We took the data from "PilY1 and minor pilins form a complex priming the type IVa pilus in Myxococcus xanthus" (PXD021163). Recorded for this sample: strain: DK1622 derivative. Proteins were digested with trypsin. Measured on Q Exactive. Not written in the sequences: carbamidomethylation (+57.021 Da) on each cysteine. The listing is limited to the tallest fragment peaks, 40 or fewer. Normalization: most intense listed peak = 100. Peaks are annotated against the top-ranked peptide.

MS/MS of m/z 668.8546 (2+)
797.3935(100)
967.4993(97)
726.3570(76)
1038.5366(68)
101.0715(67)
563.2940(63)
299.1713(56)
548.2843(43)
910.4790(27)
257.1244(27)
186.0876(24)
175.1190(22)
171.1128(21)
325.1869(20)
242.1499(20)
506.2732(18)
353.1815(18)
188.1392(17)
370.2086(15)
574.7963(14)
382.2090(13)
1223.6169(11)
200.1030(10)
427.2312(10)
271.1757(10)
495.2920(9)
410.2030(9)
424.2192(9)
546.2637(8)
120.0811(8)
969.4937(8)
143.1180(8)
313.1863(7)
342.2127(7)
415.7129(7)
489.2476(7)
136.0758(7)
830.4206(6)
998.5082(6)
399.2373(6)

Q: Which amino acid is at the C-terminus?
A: Arginine [R].

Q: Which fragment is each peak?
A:
175.1190,y1 +R
506.2732,y4 +PSF
563.2940,y5 +G
726.3570,y6 +Y
797.3935,y7 +A
910.4790,y8 +L
967.4993,y9 +G
1038.5366,y10 +A
1223.6169,y12 +GQ
171.1128,b2 +LG
299.1713,b3 +Q
370.2086,b4 +A
427.2312,b5 +G
489.2476,y4-NH3
546.2637,y5-NH3
574.7963,y11-H2O^2+
353.1815,b4-NH3
410.2030,b5-NH3
143.1180,a2
271.1757,a3
342.2127,a4
399.2373,a5
186.0876,int GQ
200.1030,int QA
242.1499,int AGL
257.1244,int GQA
313.1863,int AGLA
101.0715,Q immonium
120.0811,F immonium
136.0758,Y immonium

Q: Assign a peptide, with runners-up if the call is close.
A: LGQAGLAYGPSFR [0.99]

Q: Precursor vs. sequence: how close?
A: Using the theoretical m/z of 668.8540, one obtains an error of +0.8 ppm.

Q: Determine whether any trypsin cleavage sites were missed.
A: None.